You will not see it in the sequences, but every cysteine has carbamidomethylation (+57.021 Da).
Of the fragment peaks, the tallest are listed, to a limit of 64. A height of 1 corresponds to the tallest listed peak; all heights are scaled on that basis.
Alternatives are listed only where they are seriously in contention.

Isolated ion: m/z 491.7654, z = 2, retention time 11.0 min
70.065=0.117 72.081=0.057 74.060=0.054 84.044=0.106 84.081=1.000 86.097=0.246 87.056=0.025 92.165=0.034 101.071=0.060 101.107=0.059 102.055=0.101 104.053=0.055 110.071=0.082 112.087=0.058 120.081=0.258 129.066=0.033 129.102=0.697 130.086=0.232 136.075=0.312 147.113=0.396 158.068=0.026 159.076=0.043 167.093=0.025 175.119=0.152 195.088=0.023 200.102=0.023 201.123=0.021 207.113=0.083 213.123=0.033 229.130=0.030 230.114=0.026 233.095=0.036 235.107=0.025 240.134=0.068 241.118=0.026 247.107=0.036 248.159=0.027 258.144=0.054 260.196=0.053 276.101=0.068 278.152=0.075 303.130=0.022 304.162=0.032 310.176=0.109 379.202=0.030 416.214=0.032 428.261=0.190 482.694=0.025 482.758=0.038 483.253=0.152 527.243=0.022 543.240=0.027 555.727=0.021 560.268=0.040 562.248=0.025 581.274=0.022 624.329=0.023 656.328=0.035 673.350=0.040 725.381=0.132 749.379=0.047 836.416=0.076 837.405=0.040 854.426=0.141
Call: KETSNLYK (confident, 99%)
Mods: none | Chemical formula: C43H71N11O15 | Matched intensity: 68% | Bond coverage: 6 of 7 | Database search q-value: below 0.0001 | Source protein: Protein NipSnap homolog 1 (Nipsnap1, O55125) | Location: 66-73
Fragment assignments:
147.11 → y(1) +K
310.18 → y(2) +Y
624.33 → y(5) +SNL
725.38 → y(6) +T
854.43 → y(7) +E
258.14 → b(2) +KE
560.27 → b(5) +TSN
673.35 → b(6) +L
836.42 → b(7) +Y
129.10 → y(1)-H2O
130.09 → y(1)-NH3
837.41 → y(7)-NH3
240.13 → b(2)-H2O
241.12 → b(2)-NH3
543.24 → b(5)-NH3
656.33 → b(6)-NH3
101.11 → a(1)
482.76 → precursor-H2O(2+)
483.25 → precursor-NH3(2+)
303.13 → internal TSN
416.21 → internal TSNL
74.06 → imm(T)
84.04 → imm(E-H2O)
84.08 → imm(K-NH3)
86.10 → imm(L/I)
87.06 → imm(N)
102.06 → imm(E)
136.08 → imm(Y)

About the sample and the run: Taxonomy: Mus musculus. Conditions of this sample: material: brain tryptic digest; dose: 100 ng peptide injected. Enzyme used for proteolysis: trypsin. The measurements used Q Exactive as the mass spectrometer and HCD for fragmentation.